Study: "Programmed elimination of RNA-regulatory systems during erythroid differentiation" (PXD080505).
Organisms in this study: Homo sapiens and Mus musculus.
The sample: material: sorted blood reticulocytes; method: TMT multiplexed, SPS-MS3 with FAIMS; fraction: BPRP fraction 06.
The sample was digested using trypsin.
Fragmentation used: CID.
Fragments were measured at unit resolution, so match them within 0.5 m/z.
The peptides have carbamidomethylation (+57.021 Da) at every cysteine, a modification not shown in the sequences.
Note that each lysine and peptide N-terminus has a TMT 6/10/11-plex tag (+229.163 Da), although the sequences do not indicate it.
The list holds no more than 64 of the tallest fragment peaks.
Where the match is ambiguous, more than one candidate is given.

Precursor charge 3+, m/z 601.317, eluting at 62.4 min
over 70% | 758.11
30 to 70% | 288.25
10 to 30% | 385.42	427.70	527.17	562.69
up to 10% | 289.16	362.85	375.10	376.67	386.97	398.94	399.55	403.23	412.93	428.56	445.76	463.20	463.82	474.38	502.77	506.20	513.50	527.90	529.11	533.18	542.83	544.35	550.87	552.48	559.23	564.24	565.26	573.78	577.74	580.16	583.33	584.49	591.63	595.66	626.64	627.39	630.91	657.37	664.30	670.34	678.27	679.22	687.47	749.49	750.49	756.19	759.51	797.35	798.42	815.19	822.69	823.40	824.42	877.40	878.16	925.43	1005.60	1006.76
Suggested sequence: MLWHGAQAGAFDLR, confident
Molecular formula: C79[13C]4H125N22[15N]O20S
Matched intensity: 60%
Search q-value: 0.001
From protein: Delta-aminolevulinic acid dehydratase (Alad, P10518)
Protein's organism: Mus musculus
Precursor neutral mass: 1800.929 Da
Peptide ends: one end was not made by the enzyme
Interpreted peaks:
- 288.25: y2
- 427.70: b5^2
- 463.20: b6^2
- 474.38: b2
- 527.17: b7^2
- 562.69: b8^2 or y11-H2O^2
- 678.27: y6
- 679.22: y6 13C
- 758.11: b12^2
- 797.35: b4
- 798.42: b4 13C
- 877.40: y8
- 925.43: b6
- 1005.60: y10
- 1006.76: y10 13C